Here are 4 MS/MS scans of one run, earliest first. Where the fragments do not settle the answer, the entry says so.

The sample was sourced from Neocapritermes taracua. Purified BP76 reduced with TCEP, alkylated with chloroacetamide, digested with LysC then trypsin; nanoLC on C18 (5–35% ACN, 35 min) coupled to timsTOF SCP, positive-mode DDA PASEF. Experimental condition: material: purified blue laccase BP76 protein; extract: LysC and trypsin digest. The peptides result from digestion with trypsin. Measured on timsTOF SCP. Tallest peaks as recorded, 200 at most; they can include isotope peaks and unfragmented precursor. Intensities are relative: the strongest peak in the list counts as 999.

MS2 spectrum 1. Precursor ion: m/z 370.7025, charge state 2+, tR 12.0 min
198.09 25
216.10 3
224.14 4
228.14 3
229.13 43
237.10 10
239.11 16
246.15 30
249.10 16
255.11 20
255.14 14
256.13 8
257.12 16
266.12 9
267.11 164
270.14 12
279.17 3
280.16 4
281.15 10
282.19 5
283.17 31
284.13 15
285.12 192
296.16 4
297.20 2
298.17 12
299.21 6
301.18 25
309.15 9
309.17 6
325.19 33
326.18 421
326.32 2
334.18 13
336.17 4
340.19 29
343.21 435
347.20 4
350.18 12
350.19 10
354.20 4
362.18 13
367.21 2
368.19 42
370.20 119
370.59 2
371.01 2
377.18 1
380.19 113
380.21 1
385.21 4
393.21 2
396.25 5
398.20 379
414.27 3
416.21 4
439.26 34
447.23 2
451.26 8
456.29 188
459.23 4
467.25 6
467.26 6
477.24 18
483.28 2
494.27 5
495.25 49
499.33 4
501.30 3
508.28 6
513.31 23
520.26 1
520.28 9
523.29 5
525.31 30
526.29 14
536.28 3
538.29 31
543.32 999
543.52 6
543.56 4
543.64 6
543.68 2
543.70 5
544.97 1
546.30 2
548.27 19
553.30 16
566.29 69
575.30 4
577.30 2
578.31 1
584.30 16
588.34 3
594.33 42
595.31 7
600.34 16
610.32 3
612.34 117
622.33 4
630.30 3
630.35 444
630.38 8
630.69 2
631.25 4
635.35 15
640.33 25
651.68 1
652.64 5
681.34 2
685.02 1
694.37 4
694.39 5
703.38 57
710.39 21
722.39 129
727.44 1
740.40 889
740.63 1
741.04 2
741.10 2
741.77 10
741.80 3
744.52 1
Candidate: QS(-h2o)SLPAR
P(correct): 80%
Fragment matches:
y2: 246.15
y3: 343.21
y4: 456.29
y5: 543.32
y6: 612.34
b2: 198.09
b3: 285.12
b4: 398.20
b5: 495.25
b6: 566.29
y2-H2O: 228.14
y2-NH3: 229.13
y3-H2O: 325.19
y3-NH3: 326.18
y4-NH3: 439.26
y5-H2O: 525.31
y5-NH3: 526.29
y6-H2O: 594.33
y6-NH3: 595.31
b3-H2O: 267.11
b4-H2O: 380.19
b5-H2O: 477.24
b6-H2O: 548.27
a3: 257.12
a4: 370.20
a6: 538.29
p: 740.40
int S(-h2o)SL: 270.14
int SLP-H2O: 280.16
int SLP: 298.17

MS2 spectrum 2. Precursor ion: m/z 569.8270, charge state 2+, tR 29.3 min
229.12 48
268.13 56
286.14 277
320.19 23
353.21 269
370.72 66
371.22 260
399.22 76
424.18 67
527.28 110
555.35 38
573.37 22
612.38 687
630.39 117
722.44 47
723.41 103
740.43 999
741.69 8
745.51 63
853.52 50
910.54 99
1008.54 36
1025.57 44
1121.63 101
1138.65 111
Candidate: LDGIQGS(-h2o)IVVR
P(correct): 80%
Fragment matches:
y5: 555.35
y6: 612.38
y7: 740.43
y7++: 370.72
y8: 853.52
y9: 910.54
y10: 1025.57
b2: 229.12
b3: 286.14
b4: 399.22
b5: 527.28
y7-H2O: 722.44
y7-NH3: 723.41
y10-NH3: 1008.54
b3-H2O: 268.13
a4: 371.22
p: 1138.65

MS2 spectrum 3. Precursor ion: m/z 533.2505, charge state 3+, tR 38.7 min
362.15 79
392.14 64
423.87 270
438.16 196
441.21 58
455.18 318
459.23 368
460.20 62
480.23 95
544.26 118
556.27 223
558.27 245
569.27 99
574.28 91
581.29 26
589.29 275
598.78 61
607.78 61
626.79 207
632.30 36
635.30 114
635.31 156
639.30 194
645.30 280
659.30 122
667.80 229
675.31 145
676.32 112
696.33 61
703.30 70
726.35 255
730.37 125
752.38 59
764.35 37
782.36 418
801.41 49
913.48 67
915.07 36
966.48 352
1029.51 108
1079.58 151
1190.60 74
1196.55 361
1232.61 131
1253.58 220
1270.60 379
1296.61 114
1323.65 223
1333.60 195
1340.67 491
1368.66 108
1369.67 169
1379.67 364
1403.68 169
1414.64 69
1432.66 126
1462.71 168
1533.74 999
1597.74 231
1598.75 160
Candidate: M(ox)AGNELAIHWHGVF
P(correct): 99%
Mods: oxidation on M1; Precursor error: -13.2 ppm; Termini: one end was not made by the enzyme; Residues whose order the peaks leave open: M1-A2, G3-L6, H11-G12
Fragment matches:
y4: 459.23
y5: 645.30
y6: 782.36
y8: 966.48
y12: 1379.67
b7: 703.30
b12: 1333.60
b13: 1432.66
y10-H2O: 1190.60
b5-CH4SO: 455.18
b7-CH4SO: 639.30
b13-CH4SO: 1368.66
b13-H2O: 1414.64
p: 1597.74
int WHGV: 480.23
int IHWH: 574.28
p M+1: 1598.75

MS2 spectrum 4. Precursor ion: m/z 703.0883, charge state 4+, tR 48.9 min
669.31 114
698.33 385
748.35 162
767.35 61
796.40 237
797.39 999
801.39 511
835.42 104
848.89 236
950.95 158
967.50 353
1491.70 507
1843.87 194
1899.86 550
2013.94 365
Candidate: KPDEN(deam)IVLGFGFYNYLHGPNPFNR
P(correct): 80%
Fragment matches:
y7: 801.39
y12: 1491.70
y16: 1899.86
b6: 698.33
b7: 797.39
b9: 967.50